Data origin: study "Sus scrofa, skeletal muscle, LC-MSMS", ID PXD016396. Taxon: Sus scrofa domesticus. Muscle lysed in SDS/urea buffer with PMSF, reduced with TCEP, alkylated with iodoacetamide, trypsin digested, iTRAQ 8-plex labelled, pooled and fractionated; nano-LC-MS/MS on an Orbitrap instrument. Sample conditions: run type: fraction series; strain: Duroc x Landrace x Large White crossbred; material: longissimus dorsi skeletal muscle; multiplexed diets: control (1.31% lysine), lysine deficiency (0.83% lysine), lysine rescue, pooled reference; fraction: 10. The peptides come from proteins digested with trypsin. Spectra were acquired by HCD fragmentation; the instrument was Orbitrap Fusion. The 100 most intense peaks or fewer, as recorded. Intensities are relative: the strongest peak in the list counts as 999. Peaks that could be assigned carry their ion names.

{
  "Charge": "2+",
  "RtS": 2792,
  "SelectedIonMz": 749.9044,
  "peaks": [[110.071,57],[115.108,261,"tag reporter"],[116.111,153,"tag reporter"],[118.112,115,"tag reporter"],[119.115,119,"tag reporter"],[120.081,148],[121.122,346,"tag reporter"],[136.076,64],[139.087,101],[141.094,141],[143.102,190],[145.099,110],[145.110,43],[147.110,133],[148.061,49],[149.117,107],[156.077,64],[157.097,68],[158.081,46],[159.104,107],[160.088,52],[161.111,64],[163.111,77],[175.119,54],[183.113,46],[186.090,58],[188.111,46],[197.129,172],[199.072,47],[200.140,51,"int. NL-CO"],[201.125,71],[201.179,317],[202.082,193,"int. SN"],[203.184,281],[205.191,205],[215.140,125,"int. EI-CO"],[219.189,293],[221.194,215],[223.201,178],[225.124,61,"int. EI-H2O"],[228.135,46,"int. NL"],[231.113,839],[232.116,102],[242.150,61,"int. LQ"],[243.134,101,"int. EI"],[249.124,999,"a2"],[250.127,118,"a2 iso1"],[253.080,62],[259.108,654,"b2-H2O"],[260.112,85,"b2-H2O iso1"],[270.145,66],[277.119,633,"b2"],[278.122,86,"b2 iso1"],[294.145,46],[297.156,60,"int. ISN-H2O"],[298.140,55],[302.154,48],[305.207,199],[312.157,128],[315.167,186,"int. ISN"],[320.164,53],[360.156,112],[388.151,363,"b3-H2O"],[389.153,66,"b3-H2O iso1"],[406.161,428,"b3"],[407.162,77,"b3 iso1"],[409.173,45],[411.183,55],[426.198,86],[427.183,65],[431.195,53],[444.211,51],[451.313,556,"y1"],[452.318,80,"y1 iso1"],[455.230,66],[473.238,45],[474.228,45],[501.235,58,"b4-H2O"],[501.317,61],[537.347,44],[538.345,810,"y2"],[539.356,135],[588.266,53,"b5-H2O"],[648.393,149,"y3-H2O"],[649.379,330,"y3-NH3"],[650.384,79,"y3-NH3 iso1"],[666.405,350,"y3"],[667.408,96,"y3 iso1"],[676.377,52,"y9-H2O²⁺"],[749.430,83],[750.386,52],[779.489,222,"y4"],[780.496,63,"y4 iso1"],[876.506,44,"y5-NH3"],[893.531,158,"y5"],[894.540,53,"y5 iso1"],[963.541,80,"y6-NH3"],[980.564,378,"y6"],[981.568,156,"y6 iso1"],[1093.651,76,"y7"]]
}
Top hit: EFEISNLQSK[iTRAQ8plex]
Match probability: 0.50
Runners-up: EFELSNLQSK[iTRAQ8plex] (0.50)
Leucine and isoleucine cannot be told apart here.